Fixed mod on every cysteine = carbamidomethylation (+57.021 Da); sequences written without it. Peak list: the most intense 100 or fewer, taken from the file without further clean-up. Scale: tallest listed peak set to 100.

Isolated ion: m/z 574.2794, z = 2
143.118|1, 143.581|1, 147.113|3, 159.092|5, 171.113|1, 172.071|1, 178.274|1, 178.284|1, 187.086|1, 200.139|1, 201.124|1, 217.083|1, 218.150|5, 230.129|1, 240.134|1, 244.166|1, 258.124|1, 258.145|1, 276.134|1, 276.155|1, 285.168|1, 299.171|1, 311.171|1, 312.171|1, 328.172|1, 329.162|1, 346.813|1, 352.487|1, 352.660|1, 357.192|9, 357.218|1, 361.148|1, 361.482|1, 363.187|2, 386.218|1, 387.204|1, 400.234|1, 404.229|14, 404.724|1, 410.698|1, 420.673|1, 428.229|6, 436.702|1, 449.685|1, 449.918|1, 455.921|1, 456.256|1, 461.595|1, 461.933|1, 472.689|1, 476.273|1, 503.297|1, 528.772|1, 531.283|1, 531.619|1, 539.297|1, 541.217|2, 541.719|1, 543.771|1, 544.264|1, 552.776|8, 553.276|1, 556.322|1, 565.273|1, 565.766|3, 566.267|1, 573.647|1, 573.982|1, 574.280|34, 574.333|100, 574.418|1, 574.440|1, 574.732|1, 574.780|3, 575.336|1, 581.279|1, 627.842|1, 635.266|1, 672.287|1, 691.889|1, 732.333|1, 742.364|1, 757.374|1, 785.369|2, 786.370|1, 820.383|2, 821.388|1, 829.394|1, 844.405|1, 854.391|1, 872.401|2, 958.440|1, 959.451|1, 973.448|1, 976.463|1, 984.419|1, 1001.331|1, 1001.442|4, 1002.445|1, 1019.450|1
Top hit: (carb)-QRPSCLSEK
P(correct): 0.90
Molecular formula: C45H78N16O17S; Monoisotopic mass: 1146.5452 Da; Error: -0.8 ppm; Share of listed intensity explained: 26%; Bond coverage: 6 of 8; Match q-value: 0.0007; Measured neutral mass: 1146.544 Da
Peak assignments: 147.113 y1+, 172.071 b1+, 230.129 y4-NH3++, 258.145 y2-H2O+, 276.155 y2+, 328.172 b2+, 363.187 y3+, 410.698 y7++, 436.702 b7++, 476.273 y4+, 565.273 precursor-H2O++, 565.766 precursor-NH3++, 566.267 precursor-NH3++ M+1, 574.280 precursor++, 672.287 b5+, 757.374 a6+, 785.369 b6+, 786.370 b6+ M+1, 820.383 y7+, 821.388 y7+ M+1, 844.405 a7+, 854.391 b7-H2O+, 872.401 b7+, 973.448 a8+, 984.419 b8-NH3+, 1001.442 b8+, 1002.445 b8+ M+1

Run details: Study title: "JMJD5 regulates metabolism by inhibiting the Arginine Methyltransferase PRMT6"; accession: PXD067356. Organisms in this study: Homo sapiens and Mus musculus. Sample details: genotype: JMJD5 catalytically dead mutant. The protein sample was treated with trypsin for digestion. Spectra were recorded on Orbitrap Fusion Lumos using HCD fragmentation.